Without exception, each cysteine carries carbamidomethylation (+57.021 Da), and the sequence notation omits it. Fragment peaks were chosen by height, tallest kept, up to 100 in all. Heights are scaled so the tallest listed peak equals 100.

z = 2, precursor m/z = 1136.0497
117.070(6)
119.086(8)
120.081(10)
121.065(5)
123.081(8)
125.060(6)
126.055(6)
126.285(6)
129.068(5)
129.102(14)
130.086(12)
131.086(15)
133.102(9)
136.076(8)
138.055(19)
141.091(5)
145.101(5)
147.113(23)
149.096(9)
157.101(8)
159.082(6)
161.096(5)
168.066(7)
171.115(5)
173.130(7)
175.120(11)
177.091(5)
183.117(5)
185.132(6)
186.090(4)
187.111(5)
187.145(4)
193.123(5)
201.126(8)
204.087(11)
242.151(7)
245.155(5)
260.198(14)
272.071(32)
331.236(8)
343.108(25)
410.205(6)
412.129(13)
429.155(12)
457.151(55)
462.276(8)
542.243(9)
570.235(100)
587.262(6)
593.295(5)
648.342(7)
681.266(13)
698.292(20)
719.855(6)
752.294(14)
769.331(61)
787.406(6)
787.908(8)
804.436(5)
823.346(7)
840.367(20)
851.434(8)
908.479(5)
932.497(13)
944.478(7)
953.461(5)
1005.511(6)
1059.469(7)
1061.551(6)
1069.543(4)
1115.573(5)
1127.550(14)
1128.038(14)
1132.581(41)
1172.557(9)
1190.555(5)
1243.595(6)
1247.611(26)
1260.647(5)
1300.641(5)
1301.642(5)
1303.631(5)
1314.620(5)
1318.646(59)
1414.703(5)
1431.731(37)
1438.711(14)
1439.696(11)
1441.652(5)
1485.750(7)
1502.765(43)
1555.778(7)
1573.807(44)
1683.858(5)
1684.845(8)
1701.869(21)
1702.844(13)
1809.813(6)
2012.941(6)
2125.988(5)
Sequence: [Gln->pyro-Glu]-QCANLQAAIADAEQRGEMALK, high
PTMs: cyclisation to pyroglutamate on the N-terminus; Molecular formula: C93H155N29O33S2; Monoisotopic mass: 2270.0784 Da; Precursor error: +2.9 ppm; Share of listed intensity explained: 65%; Bonds covered: 18 of 20; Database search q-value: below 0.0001; Observed mass: 2270.085 Da
Ion assignments: 570.235 b5 | 769.331 b7 | 1318.646 y12 | 457.151 b4 | 1573.807 y15 | 1502.765 y14 | 1132.581 y10 | 1431.731 y13 | 272.071 b2 | 1247.611 y11 | 343.108 b3 | 147.113 y1 | 1701.869 y16 | 698.292 b6 | 840.367 b8 | 129.102 y1-H2O | 260.198 y2 | 681.266 b6-NH3 | 932.497 y8 | 429.155 a4 | 130.086 y1-NH3 | 542.243 a5 | 462.276 y4 | 331.236 y3 | 851.434 y16++ | 1684.845 y16-NH3 | 787.908 y15++ 13C | 242.151 internal LQ | 823.346 b8-NH3 | 648.342 y6 | 1485.750 y14-NH3 | 1061.551 y9 | 787.406 y15++ | 1809.813 b17 | 1301.642 y12-H2O 13C | 1683.858 y16-H2O | 1414.703 y13-NH3 | 1300.641 y12-H2O | 953.461 b9 | 804.436 y7 | 186.090 internal AN

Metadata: The sample was taken from Homo sapiens. Recorded for this sample: material: integrin adhesion complexes from keratinocytes; time: 72 h culture; extract: DTBP-crosslinked integrin adhesion complex isolation, in-gel trypsin digestion. The enzyme used for digestion was trypsin. Instrument for these spectra: Q Exactive HF.